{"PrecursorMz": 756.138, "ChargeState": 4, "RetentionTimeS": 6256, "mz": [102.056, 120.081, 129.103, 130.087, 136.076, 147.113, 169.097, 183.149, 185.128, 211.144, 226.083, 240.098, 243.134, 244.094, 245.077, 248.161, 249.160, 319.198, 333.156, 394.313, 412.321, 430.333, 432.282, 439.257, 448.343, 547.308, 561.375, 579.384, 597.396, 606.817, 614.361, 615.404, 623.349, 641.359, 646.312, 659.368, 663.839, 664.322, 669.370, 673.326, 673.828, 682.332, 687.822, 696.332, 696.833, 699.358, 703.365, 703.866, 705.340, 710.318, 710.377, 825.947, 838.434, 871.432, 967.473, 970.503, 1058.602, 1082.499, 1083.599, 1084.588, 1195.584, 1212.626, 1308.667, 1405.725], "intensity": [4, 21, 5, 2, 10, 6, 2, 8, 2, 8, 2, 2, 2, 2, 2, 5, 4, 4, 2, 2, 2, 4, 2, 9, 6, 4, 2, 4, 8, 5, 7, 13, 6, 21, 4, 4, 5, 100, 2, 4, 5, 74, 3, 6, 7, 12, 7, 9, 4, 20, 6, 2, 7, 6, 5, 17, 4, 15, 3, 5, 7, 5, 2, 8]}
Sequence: IYLAHASDVLENAFAPLLDEQYDLATK selected as M+1
Confidence: probable
Modified residues: none; Chemical formula: C138H210N32O44; Calculated mass: 3019.5179 Da; Share of listed intensity explained: 36%; Source protein: Golgi phosphoprotein 3 (GOLPH3, Q9H4A6); Neutral mass: 3020.523 Da (M+1 peak); Order taken from the database: I1-A6, S7-D8, L10-E11, F14-A15
Fragment matches:
Imm-E	102.056
Imm-F	120.081
y1-H2O	129.103
y1-NH3	130.087
Imm-Y	136.076
y1	147.113
y2	248.161
a2	249.160
y3	319.198
int(NAF)	333.156
y4	432.282
int(PLLD)	439.257
y5	547.308
b11++	606.817
b12++	663.839
b6	669.370
b13++	699.358
y12++	703.365
y12++ M+1	703.866
y6	710.377
y7	838.434
b8	871.432
y8	967.473
b9	970.503
y9	1082.499
y10	1195.584
b11	1212.626
y11	1308.667
y12	1405.725

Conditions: The sample comes from Homo sapiens. Conditions of this sample: material: kidney tissue; method: LC-MS/MS, Q Exactive HF. Method used for fragmentation: HCD.